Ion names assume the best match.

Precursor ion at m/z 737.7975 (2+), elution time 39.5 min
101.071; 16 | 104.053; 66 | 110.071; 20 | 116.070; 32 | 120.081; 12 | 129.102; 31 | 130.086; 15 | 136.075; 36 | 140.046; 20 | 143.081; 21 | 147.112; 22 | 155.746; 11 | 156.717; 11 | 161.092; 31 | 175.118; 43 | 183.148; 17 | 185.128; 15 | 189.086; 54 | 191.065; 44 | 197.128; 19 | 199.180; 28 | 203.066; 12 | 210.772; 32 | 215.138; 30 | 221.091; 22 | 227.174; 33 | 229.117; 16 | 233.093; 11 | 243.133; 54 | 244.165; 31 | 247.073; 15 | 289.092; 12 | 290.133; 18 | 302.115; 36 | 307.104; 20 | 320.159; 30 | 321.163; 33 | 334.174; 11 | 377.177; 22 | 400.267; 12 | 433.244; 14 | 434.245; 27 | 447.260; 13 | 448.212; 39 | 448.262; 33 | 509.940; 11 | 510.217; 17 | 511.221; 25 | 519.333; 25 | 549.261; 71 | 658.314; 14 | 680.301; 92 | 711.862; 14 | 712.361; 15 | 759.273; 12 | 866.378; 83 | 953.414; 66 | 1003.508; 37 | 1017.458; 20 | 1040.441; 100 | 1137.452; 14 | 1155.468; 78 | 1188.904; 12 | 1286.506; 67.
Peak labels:
  1040.44 y(9)+
  680.30 y(6)+
  866.38 y(7)+
  1155.47 y(10)+
  549.26 y(5)+
  1286.51 y(11)+
  104.05 Imm-M
  953.41 y(8)+
  189.09 b(2)+
  175.12 y(1)+
  448.21 y(4)+
  302.12 b(3)-H2O+
  161.09 a(2)+
  377.18 y(3)+
  247.07 MD internal
  1137.45 y(10)-H2O+
  203.07 DS internal
  233.09 TM internal
ID: STMDSSWMTASDR (confidence 0.99)
Modifications: none | Precursor error: -4.1 ppm | Explained intensity: 47% | Cleavages seen: 10 of 12 | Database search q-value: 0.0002 | Protein match: Enhancer of mRNA-decapping protein 4-like isoform X1 (LOC116289775, A0A6P8H813)

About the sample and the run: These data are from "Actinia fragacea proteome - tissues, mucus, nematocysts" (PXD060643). Organism(s): Actinia fragacea. Sample conditions: extract: SDT buffer protein extract, trypsin digest. For digestion, trypsin was used. Instrument for these spectra: Q Exactive HF.